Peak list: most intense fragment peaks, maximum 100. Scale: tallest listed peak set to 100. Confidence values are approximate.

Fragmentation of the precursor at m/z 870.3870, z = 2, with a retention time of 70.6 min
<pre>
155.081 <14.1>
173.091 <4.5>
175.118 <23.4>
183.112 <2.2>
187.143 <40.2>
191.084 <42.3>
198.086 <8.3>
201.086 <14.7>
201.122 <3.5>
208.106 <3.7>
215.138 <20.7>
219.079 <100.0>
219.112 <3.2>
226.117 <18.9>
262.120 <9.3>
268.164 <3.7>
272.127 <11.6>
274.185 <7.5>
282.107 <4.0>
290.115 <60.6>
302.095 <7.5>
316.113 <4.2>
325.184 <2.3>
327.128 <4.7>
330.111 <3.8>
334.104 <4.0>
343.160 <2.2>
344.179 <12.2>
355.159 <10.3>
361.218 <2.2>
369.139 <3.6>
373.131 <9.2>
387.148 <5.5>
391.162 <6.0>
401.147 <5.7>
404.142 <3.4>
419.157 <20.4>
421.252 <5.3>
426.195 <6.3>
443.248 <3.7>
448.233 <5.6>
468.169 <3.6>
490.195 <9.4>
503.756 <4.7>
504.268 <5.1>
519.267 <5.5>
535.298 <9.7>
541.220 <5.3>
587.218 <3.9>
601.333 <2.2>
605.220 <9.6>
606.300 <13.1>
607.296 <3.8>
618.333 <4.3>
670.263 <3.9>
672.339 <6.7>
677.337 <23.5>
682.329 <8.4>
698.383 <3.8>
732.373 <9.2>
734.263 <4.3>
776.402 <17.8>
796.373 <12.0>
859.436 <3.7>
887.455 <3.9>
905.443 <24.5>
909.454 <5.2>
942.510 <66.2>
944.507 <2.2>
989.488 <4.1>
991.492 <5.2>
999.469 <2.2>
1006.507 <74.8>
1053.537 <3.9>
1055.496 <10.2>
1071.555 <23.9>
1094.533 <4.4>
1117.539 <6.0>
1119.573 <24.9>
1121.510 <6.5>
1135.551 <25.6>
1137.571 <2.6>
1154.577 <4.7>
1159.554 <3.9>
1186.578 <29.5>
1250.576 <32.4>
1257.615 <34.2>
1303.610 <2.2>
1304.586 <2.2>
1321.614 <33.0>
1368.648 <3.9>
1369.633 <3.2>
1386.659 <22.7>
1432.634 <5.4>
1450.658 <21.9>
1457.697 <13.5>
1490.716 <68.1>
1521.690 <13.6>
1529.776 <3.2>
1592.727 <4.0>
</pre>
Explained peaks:
mz,ion
175.118,y1 +R
274.185,y2 +V
421.252,y3 +F
796.373,y6 +EMN(deam)
909.454,y7 +L
1006.507,y8 +P
503.756,y8++
1135.551,y9 +E
1250.576,y10 +D
1321.614,y11 +A
1450.658,y12 +E
1521.690,y13 +A
1592.727,y14 +A
219.079,b2 +M(ox)A
290.115,b3 +A
419.157,b4 +E
490.195,b5 +A
605.220,b6 +D
734.263,b7 +E
989.488,y8-NH3
1117.539,y9-H2O
1303.610,y11-H2O
1304.586,y11-NH3
1432.634,y12-H2O
155.081,b2-CH4SO
226.117,b3-CH4SO
355.159,b4-CH4SO
401.147,b4-H2O
587.218,b6-H2O
191.084,a2
262.120,a3
391.162,a4
173.091,internal-AE-CO
201.086,internal-AE
272.127,internal-AAE
316.113,internal-EAD
343.160,internal-AAEA
387.148,internal-AEAD
Call: M(ox)AAEADEPLEMN(deam)FVR (25%)

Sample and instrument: The enzyme used for digestion was trypsin. Spectra from Q Exactive.